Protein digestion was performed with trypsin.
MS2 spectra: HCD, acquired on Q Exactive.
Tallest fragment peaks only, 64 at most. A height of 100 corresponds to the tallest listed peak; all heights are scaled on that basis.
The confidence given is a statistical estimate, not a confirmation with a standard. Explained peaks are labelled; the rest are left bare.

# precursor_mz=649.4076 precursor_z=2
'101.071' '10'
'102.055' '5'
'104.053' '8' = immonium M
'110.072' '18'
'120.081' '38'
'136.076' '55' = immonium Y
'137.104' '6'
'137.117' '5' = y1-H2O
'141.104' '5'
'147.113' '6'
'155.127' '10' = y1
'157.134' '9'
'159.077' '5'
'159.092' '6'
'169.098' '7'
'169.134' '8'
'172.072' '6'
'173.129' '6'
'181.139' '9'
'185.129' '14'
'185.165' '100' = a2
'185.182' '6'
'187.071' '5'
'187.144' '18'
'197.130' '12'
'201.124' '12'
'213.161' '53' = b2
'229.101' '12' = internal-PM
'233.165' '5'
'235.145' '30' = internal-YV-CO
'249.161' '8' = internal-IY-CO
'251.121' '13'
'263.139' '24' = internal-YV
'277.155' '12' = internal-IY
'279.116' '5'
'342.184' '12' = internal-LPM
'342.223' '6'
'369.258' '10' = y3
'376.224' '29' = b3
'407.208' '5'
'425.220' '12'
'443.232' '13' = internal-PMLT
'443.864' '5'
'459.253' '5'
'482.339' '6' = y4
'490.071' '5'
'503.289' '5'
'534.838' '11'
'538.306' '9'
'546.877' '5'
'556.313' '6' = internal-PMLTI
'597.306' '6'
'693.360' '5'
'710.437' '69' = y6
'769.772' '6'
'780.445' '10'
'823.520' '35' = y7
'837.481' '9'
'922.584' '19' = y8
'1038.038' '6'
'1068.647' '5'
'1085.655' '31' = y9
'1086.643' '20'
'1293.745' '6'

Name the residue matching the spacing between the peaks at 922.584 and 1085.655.
Spacing 163.071 -> tyrosine (Y), residue mass 163.063.

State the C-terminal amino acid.
Lysine, i.e. K.

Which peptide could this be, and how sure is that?
#1 VIYVLPMLTIK[+8.0142] (99%)

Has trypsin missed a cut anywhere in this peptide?
None present.

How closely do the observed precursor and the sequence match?
Compared with the calculated m/z (649.4058), the error amounts to +2.8 ppm.

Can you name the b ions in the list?
b2 and b3.

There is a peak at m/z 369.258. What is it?
The identity of the m/z 369.258 peak is y3: the last 3 residues (TIK), charge 1+.